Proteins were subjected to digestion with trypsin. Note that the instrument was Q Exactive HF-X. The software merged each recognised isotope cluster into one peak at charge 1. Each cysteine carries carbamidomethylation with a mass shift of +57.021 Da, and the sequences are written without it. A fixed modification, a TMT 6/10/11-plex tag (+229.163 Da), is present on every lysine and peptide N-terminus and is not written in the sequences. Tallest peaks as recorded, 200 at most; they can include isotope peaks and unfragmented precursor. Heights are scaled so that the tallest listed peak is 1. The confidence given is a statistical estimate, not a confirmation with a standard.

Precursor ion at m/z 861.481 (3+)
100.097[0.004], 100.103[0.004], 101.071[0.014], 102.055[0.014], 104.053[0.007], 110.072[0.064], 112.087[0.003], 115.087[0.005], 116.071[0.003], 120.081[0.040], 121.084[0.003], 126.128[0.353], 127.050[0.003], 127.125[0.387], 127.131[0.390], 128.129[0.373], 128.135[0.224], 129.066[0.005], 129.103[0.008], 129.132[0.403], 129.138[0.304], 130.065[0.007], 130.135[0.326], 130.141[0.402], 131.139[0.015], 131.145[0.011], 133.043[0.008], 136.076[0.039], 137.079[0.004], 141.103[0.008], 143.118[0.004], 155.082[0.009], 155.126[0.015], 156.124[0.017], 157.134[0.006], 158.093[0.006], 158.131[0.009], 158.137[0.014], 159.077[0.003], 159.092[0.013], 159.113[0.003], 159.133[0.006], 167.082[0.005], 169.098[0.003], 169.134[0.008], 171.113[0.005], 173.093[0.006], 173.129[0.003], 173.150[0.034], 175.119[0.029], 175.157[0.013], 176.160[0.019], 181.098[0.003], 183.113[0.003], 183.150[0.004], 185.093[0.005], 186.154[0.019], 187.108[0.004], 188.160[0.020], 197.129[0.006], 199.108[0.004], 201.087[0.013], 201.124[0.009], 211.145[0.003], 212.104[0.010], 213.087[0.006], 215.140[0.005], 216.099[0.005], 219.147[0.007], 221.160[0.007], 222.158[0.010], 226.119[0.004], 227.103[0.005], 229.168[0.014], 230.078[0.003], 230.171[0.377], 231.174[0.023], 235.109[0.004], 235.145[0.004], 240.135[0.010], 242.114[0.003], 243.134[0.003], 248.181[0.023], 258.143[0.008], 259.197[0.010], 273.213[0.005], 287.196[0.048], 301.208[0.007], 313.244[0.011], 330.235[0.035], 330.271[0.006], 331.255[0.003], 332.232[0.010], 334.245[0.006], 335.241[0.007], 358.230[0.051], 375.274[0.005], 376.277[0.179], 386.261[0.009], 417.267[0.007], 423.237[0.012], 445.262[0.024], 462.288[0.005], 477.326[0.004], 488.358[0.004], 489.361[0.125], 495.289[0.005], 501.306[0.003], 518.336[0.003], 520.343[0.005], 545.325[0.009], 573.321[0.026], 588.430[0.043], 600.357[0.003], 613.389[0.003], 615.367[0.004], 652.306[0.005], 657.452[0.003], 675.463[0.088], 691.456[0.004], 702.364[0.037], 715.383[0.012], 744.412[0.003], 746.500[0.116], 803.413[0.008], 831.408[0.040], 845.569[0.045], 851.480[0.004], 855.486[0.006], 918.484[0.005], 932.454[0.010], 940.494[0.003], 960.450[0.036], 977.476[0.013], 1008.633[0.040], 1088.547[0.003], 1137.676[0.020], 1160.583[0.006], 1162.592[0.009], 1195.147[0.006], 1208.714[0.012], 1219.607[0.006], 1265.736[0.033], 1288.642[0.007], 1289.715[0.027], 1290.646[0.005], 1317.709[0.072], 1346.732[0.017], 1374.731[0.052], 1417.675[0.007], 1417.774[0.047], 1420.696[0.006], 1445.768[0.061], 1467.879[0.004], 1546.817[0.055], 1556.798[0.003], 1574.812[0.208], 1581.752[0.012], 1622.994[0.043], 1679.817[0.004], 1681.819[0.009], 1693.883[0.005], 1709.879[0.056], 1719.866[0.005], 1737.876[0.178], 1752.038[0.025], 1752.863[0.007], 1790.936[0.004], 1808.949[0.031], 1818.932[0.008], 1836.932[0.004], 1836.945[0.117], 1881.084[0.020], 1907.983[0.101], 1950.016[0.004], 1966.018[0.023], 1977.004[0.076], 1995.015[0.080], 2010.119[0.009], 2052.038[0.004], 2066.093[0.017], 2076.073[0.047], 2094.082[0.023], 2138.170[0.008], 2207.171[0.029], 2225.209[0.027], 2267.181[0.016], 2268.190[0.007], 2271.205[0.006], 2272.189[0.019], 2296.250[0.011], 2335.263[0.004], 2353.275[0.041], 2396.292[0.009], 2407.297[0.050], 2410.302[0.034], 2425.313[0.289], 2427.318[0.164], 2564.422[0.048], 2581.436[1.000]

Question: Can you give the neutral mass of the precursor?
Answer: Neutral mass: 2581.421 Da; formula: (m/z − 1.00728) × 3.

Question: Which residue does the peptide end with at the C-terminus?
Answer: It is lysine (K).

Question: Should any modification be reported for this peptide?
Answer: No, none.

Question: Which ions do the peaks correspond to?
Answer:
y1+ 376.277
y2+ 489.361
y3+ 588.430
y4+ 675.463
y5+ 746.500
y6+ 845.569
y7+ 1008.633
y8+ 1137.676
y9+ 1208.714
y10+ 1265.736
y11+ 1622.994
y12+ 1752.038
y13+ 1881.084
y14+ 2010.119
y15+ 2138.170
y16+ 2225.209
y17+ 2296.250
b1+ 287.196
b2+ 358.230
b3+ 445.262
b4+ 573.321
b5+ 702.364
b6+ 831.408
b7+ 960.450
b8+ 1317.709
b9+ 1374.731
b10+ 1445.768
b11+ 1574.812
b12+ 1737.876
b13+ 1836.945
b14+ 1907.983
b15+ 1995.015
b16+ 2094.082
b17+ 2207.171
y4-H2O+ 657.452
b11-H2O+ 1556.798
b12-H2O+ 1719.866
b13-H2O+ 1818.932
b15-H2O+ 1977.004
b16-H2O+ 2076.073
a1+ 259.197
a2+ 330.235
a3+ 417.267
a4+ 545.325
a6+ 803.413
a7+ 932.454
a8+ 1289.715
a9+ 1346.732
a10+ 1417.774
a11+ 1546.817
a12+ 1709.879
a13+ 1808.949
a16+ 2066.093
prec-H2O+++ 855.486
int(GA) 129.066
int(VA-CO) 143.118
int(AS) 159.077
int(SV-CO) 159.113
int(SV-H2O) 169.098
int(VA) 171.113
int(AE-CO) 173.093
int(SV) 187.108
int(AE) 201.087
int(SQ) 216.099
int(VAS-H2O) 240.135
int(VAS) 258.143
int(EKGA) 615.367
imm. Q 101.071
imm. E 102.055
imm. Y 136.076
intact tag 230.171
reporter ion 126.128
reporter ion 127.125
reporter ion 127.131
reporter ion 128.129
reporter ion 128.135
reporter ion 129.132
reporter ion 129.138
reporter ion 130.135
reporter ion 130.141
reporter ion 131.139
reporter ion 131.145
imm. Y isotope 137.079
intact tag isotope 231.174

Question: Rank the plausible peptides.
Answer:
* GASQEEEKGAEYVASVLK (firm)

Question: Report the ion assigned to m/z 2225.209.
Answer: The ion y16+ gives the peak at m/z 2225.209; it corresponds to the last 16 residues (SQEEEKGAEYVASVLK), charge 1+.

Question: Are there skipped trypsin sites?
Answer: 1 missed: after K8.

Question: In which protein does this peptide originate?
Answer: Scinderin (SCIN, Q9Y6U3), residues 557 to 574.

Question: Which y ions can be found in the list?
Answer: y1, y2, y3, y4, y5, y6, y7, y8, y9, y10, y11, y12, y13, y14, y15, y16 and y17.